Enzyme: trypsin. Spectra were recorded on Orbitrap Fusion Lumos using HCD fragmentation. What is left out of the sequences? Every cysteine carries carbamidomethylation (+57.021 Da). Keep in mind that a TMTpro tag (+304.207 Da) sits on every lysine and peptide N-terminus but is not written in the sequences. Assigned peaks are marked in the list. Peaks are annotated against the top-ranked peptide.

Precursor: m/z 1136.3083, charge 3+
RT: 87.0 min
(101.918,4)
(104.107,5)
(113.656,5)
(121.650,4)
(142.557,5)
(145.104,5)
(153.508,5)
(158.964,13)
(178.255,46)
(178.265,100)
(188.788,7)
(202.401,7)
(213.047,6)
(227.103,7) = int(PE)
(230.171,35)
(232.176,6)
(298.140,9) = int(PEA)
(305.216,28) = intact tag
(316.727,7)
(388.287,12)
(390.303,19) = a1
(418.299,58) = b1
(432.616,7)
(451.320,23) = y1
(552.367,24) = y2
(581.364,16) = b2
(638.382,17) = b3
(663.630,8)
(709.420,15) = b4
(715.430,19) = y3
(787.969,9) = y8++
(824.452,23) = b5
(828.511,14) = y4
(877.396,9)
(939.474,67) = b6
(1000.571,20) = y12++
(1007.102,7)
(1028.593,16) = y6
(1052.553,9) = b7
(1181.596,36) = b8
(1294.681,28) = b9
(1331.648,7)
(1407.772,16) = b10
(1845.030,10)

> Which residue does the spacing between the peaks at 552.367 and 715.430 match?
Gap: 163.063 | Match: tyrosine (Y) | Residue mass: 163.063

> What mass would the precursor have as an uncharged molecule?
Using (m/z − 1.00728) × 3, the mass is 3405.903 Da.

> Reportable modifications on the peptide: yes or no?
No reportable modification.

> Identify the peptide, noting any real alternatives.
IYGADDIELLPEAQNKAEIYTK
Probability correct: 0.99

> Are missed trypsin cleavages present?
1, C-terminal to K16.

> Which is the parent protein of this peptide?
C-1-tetrahydrofolate synthase, cytoplasmic (Mthfd1, Q922D8), residues 833 to 854.

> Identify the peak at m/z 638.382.
m/z 638.382 is identified as b3, representing the first 3 residues (IYG), charge 1+.

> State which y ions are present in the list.
y1, y2, y3, y4, y6, y8 and y12.